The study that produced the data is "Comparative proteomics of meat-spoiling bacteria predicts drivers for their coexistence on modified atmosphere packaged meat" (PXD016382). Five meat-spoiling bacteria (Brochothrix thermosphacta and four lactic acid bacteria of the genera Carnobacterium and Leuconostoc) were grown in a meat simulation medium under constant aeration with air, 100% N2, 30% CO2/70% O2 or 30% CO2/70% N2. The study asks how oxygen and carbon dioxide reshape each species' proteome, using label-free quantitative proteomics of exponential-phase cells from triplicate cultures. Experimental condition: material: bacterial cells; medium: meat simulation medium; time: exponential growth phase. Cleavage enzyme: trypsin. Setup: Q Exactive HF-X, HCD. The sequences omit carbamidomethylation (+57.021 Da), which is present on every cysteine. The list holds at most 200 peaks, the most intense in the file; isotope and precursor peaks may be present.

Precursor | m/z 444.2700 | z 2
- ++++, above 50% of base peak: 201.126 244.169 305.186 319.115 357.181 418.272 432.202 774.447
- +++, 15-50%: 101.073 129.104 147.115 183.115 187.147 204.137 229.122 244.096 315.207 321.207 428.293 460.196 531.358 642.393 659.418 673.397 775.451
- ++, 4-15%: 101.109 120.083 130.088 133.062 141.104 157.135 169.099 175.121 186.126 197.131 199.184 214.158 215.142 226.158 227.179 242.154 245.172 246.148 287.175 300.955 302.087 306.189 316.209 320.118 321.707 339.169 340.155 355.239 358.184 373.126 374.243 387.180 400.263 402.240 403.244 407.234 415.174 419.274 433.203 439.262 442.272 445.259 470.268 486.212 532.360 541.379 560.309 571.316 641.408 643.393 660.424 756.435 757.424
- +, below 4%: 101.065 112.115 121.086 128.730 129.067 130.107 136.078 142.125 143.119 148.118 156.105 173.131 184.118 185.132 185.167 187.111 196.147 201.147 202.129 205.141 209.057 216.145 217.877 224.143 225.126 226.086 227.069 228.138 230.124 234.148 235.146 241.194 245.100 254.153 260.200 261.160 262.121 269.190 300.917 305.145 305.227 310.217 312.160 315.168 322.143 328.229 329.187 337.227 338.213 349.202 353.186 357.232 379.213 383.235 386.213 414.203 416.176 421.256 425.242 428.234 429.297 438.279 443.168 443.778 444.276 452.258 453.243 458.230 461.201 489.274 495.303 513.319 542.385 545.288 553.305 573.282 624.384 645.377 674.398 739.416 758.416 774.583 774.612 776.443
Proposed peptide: LDQILTGK
P(correct): 99%
Modified residues: none; Theoretical neutral mass: 886.5124 Da; Mass error: +14.7 ppm; Organism: Brochothrix thermosphacta; Measured neutral mass: 886.525 Da; Residues whose order the peaks leave open: none
Matched peaks: imm(Q) = 101.073, imm(K) = 101.109, y1-H2O = 129.104, y1-NH3 = 130.088, y1-H2O iso1 = 130.107, y1 = 147.115, y1 iso1 = 148.118, y2-H2O = 186.126, y2-NH3 = 187.111, int IL-CO = 199.184, a2 = 201.126, a2 iso1 = 202.129, y2 = 204.137, y2 iso1 = 205.141, int QI-CO = 214.158, int IL = 227.179, b2 = 229.122, b2 iso1 = 230.124, int QI = 242.154, int DQ = 244.096, int DQ iso1 = 245.100, y3-H2O = 287.175, y3 = 305.186, y3 iso1 = 306.189, y6-H2O 2+ = 321.207, y6-H2O 2+ iso1 = 321.707, a3 = 329.187, b3-H2O = 339.169, b3-NH3 = 340.155, int QIL = 355.239, b3 = 357.181, b3 iso1 = 358.184, y7-NH3 2+ = 379.213, y4-H2O = 400.263, y4 = 418.272, y4 iso1 = 419.274, a4 = 442.272, b4-H2O = 452.258, b4-NH3 = 453.243, b4 = 470.268, y5 = 531.358, y5 iso1 = 532.360, y6-H2O = 641.408, y6-NH3 = 642.393, y6-NH3 iso1 = 643.393, y6 = 659.418, y6 iso1 = 660.424, y7-H2O = 756.435, y7-NH3 = 757.424, y7 = 774.447, y7 iso1 = 775.451
Likely co-fragmented peptide: TIIADGGIK/2 at m/z 444.27, with b2 = 215.142, y2 = 260.200, b3 = 328.229, y4 = 374.243, y5 = 489.274, y6 = 560.309, b6 = 571.316, y7 = 673.397